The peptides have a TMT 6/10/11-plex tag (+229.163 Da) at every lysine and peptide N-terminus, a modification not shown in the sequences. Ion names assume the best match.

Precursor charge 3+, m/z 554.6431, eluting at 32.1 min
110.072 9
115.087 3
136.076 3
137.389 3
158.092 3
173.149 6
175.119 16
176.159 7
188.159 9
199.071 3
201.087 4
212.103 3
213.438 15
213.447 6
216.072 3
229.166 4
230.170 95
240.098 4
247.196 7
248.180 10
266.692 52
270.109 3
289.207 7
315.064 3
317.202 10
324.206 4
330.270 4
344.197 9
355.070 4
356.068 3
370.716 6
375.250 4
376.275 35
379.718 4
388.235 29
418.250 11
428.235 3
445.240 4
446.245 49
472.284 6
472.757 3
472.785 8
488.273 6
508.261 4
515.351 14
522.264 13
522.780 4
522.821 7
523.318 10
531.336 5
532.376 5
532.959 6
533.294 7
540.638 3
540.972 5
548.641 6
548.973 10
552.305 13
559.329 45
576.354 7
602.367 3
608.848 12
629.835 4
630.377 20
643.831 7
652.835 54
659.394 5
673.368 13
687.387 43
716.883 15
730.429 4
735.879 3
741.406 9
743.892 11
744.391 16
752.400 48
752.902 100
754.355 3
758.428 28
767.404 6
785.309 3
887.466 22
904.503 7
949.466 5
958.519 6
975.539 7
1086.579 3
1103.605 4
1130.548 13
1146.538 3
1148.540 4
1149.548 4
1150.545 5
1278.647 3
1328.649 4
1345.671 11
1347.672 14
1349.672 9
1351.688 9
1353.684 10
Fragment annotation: y1 = 376.275, y2 = 532.376, y2 2+ = 266.692, y3 2+ = 324.206, y4 2+ = 388.235, y5 = 904.503, y6 = 975.539, y6 2+ = 488.273, y7 = 1103.605, y7 2+ = 552.305, y8 2+ = 608.848, y9 2+ = 673.368, b1 = 317.202, b2 = 446.245, b3 = 559.329, b4 = 687.387, b5 = 758.428, b6 = 887.466, b8 = 1130.548, b9 2+ = 643.831, y2-NH3 = 515.351, y3-NH3 = 630.377, y4-NH3 2+ = 379.718, y6-NH3 = 958.519, y7-NH3 = 1086.579, b2-H2O = 428.235, a1 = 289.207, a2 = 418.250, a3 = 531.336, a4 = 659.394, a5 = 730.429, precursor-H2O 3+ = 548.641, precursor-NH3 3+ = 548.973, int(AE) = 201.087, cleaved tag = 230.170
Potential peptides:
1) SEIQAEQDRK, probability 99%
Molecular formula: C64[13C]8H122N18[15N]2O24
Calculated mass: 1660.9150 Da
Precursor mass error: -4.5 ppm
Matched intensity: 51%
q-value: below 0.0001
Neutral mass: 1660.907 Da

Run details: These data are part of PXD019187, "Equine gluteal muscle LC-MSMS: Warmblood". The sample was taken from Equus caballus. Recorded for this sample: strain: Warmblood; material: gluteus medius muscle; mixed groups: myofibrillar myopathy and control horses in one TMT10 set; extract: RIPA buffer protein extract, tryptic peptides. The enzyme used for digestion was trypsin. Instrument of acquisition: Q Exactive HF.